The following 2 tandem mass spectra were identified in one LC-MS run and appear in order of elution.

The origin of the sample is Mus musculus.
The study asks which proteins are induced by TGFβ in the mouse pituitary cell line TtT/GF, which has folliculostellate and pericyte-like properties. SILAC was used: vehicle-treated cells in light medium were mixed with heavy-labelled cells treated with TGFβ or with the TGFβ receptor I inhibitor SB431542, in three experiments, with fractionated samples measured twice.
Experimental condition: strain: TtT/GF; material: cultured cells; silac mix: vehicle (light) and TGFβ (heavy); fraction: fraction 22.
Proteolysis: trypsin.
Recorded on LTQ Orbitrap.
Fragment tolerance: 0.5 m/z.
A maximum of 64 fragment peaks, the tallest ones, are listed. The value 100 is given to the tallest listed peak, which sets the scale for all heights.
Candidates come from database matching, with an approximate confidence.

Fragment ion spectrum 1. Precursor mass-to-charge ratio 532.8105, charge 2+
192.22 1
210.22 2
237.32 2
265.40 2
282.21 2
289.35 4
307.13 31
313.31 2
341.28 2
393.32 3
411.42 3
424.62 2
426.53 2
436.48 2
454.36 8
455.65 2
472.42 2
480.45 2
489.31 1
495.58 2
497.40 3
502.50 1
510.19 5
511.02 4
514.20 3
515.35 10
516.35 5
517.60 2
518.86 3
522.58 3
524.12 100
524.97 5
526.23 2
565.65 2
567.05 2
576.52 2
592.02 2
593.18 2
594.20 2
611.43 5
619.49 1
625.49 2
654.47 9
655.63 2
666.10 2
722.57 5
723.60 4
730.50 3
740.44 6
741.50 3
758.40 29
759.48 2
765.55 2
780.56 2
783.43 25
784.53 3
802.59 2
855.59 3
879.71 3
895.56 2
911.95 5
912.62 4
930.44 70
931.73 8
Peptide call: K(+6)FESLFPGK(+6) - almost certain
Matched peaks: 210.22 -> y2+, 282.21 -> b2+, 289.35 -> y3-H2O+, 307.13 -> y3+, 393.32 -> b3-H2O+, 411.42 -> b3+, 454.36 -> y4+, 480.45 -> b4-H2O+, 524.12 -> prec-H2O++, 611.43 -> b5+, 654.47 -> y6+, 655.63 -> y6+ isotope, 730.50 -> a6+, 740.44 -> b6-H2O+, 758.40 -> b6+, 759.48 -> b6+ isotope, 765.55 -> y7-H2O+, 783.43 -> y7+, 784.53 -> y7+ isotope, 855.59 -> b7+, 930.44 -> y8+

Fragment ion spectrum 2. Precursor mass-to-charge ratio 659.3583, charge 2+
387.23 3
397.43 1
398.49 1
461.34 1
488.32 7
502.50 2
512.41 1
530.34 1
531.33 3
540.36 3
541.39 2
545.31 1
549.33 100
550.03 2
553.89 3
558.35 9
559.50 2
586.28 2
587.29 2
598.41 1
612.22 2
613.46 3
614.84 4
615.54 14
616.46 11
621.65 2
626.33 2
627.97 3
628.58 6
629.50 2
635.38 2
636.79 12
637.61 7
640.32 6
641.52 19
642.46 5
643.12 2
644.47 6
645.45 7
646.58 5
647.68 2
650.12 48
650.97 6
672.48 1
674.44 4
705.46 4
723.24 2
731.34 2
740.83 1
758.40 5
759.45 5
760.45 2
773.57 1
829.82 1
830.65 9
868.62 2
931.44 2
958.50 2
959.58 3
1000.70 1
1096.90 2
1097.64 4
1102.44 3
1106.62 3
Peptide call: GYPGLGVSSLSFK(+6) - almost certain
Matched peaks: 488.32 -> b5+, 549.33 -> y11++, 587.29 -> y5+, 644.47 -> b7+, 650.12 -> prec-H2O++, 674.44 -> y6+, 731.34 -> b8+, 830.65 -> y8+, 1097.64 -> y11+